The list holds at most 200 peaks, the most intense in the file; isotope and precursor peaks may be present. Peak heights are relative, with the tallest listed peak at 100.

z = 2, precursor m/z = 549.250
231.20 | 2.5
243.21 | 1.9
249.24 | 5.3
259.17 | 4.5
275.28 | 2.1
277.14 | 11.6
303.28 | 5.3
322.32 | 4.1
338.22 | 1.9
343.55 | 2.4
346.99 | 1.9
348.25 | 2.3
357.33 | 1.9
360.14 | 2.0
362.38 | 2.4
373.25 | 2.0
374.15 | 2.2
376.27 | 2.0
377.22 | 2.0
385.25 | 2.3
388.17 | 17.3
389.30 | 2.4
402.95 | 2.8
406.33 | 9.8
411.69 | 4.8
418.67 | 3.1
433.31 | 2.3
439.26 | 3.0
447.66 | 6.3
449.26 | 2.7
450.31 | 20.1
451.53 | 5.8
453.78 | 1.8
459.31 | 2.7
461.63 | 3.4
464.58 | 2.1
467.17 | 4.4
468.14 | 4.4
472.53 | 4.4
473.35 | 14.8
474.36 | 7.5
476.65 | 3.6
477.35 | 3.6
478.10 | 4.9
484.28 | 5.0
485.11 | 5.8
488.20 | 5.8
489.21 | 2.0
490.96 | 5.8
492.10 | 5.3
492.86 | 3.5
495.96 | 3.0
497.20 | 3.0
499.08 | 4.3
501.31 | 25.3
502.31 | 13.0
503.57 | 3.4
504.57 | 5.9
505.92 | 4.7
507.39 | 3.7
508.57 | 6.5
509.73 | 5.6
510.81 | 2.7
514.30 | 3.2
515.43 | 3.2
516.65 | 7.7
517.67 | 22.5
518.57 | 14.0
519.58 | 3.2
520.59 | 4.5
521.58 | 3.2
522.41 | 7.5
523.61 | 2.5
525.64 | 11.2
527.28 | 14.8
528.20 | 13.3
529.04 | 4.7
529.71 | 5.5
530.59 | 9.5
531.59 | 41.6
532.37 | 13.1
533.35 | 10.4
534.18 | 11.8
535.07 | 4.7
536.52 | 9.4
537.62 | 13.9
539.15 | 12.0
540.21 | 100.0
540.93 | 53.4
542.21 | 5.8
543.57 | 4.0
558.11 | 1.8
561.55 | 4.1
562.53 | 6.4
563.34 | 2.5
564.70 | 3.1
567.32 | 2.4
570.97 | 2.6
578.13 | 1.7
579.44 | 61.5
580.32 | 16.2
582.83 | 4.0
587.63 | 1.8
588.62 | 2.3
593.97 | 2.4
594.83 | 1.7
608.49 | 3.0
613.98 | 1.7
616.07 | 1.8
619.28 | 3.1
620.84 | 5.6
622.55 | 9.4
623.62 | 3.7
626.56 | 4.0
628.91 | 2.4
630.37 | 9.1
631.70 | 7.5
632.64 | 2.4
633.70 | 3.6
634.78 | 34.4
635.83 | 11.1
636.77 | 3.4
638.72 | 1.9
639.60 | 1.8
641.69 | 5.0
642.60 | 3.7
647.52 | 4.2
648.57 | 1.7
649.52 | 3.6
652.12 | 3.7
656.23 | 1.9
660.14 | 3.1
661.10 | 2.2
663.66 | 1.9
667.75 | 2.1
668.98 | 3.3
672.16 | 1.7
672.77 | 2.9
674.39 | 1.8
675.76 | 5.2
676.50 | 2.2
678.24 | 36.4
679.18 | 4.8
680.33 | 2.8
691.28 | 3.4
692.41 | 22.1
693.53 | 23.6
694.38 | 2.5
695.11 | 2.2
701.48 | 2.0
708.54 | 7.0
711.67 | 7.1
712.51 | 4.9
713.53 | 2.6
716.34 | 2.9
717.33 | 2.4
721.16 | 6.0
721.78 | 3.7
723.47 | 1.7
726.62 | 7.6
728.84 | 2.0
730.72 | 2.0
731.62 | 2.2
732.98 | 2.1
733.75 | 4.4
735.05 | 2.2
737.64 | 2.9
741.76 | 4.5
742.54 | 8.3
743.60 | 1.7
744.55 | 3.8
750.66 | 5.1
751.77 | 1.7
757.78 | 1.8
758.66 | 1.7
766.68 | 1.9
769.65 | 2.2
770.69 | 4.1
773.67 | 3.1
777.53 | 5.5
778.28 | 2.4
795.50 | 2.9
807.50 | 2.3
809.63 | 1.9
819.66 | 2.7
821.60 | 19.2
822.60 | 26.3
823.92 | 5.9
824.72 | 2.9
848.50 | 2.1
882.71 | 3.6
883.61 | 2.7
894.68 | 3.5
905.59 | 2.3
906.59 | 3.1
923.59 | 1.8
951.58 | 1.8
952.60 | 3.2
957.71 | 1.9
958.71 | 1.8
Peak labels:
| m/z | ion |
|---|---|
| 303.28 | y2 +QR |
| 450.31 | y3 +M[+15.9949] |
| 579.44 | y4 +E |
| 692.41 | y5 +I |
| 821.60 | y6 +E |
| 277.14 | b2 +EF |
| 406.33 | b3 +E |
| 795.50 | b6 +IEM[+15.9949] |
| 388.17 | b3-H2O |
| 501.31 | b4-H2O |
| 630.37 | b5-H2O |
| 540.21 | prec-H2O++ |
| 389.30 | b3-H2O isotope |
| 580.32 | y4 isotope |
Rank 1: EFEIEM[+15.9949]QR, probability 99%
PTMs: oxidation on M6
Chemical formula: C46H72N12O17S
Theoretical neutral mass: 1096.4859 Da
Bond coverage: 5 of 7
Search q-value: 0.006
Stretches of unproven order: E1-F2, Q7-R8

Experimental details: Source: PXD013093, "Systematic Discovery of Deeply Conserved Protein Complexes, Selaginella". The specimen is from Selaginella moellendorffii. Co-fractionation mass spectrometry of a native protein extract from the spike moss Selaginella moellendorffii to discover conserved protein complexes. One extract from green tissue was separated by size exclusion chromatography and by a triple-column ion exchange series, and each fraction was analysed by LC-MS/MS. Experimental condition: run type: fraction series; material: green tissue; extract: native protein extract, size exclusion chromatography; fraction: SEC fraction 12. Digestion enzyme: trypsin. Mass spectrometer used: Orbitrap Fusion Lumos. Fragment masses are of low resolution, good to about 0.5 m/z.